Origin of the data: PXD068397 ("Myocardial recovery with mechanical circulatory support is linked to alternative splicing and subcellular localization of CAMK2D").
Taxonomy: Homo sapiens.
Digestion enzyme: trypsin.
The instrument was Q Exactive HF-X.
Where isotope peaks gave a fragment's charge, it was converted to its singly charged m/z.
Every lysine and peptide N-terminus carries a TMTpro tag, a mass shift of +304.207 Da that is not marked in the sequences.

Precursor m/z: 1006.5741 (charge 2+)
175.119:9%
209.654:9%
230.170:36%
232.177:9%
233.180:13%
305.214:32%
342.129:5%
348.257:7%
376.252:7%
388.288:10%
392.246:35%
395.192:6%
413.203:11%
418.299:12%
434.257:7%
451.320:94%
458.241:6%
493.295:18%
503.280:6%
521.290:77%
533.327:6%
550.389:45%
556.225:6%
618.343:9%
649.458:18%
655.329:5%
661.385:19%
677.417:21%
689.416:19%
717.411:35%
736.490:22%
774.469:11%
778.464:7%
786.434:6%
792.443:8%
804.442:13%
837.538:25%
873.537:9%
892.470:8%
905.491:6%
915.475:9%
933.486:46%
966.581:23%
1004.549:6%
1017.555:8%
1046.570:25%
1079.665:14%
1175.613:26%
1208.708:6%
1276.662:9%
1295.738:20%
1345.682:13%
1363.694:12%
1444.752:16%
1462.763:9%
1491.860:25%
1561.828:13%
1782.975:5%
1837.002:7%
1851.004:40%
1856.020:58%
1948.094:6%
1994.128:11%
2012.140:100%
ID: SEPVSEIETSVVK
Confidence: confident, 99%
Chemical formula: C76[13C]14H152N16[15N]4O30
Bond coverage: 12 of 12
Species: Homo sapiens
Observed mass: 2011.134 Da
Stretches of unproven order: none
Fragment annotation:
2012.140 parent
451.320 y1
521.290 b2
933.486 b6
550.389 y2
392.246 b1
717.411 b4
305.214 tag ion
1175.613 b8
1046.570 b7
837.538 y5
1491.860 y11
966.581 y6
736.490 y4
1295.738 y9
689.416 a4
649.458 y3
493.295 a2
1444.752 b11-H2O
1079.665 y7
1345.682 b10-H2O
804.442 b5
1561.828 b12
1363.694 b10
413.203 int(EPVS)
1462.763 b11
618.343 b3
915.475 b6-H2O
1276.662 b9
503.280 b2-H2O
905.491 a6
1208.708 y8
786.434 b5-H2O
655.329 int(PVSEIE)